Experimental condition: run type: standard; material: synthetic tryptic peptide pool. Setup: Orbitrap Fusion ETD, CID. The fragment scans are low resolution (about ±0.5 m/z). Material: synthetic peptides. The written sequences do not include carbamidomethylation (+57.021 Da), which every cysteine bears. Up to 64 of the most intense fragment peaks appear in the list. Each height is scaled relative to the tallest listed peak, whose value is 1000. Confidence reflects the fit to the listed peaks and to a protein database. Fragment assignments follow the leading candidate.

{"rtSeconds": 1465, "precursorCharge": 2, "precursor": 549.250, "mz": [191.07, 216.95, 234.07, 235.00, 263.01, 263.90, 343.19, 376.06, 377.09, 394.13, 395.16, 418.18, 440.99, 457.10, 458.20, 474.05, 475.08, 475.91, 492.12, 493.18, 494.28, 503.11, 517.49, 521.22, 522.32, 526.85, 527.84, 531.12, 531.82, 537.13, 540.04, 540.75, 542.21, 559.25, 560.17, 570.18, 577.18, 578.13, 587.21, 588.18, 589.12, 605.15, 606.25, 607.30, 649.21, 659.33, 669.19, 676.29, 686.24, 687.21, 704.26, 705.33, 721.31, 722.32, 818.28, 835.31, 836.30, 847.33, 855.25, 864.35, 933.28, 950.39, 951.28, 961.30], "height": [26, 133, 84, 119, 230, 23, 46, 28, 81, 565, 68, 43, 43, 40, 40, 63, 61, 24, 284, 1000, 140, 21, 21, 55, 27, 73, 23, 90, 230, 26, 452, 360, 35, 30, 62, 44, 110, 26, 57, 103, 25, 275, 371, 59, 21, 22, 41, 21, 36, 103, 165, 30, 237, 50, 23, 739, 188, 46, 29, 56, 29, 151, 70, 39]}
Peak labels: 234.07 = y2 +SK, 394.13 = y3 +C, 493.18 = y4 +V, 606.25 = y5 +I, 721.31 = y6 +D, 835.31 = y7 +N, 418.18 = y7 2+, 950.39 = y8 +D, 263.01 = b2 +FD, 377.09 = b3 +N, 492.12 = b4 +D, 605.15 = b5 +I, 704.26 = b6 +V, 864.35 = b7 +C, 951.28 = b8 +S, 376.06 = y3-H2O, 818.28 = y7-NH3, 474.05 = b4-H2O, 587.21 = b5-H2O, 588.18 = b5-NH3, 686.24 = b6-H2O, 687.21 = b6-NH3, 847.33 = b7-NH3, 235.00 = a2, 577.18 = a5, 676.29 = a6, 540.04 = prec-H2O 2+, 395.16 = y3 13C, 494.28 = y4 13C, 589.12 = b5-NH3 13C, 607.30 = y5 13C, 705.33 = b6 13C, 722.32 = y6 13C, 836.30 = y7 13C
Shortlist:
* FDNDIVCSK, firm
Modified residues: only the fixed ones; Formula: C46H72N12O17S; Share of listed intensity explained: 78%; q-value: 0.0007; Measured neutral mass: 1096.485 Da; Stretches of unproven order: none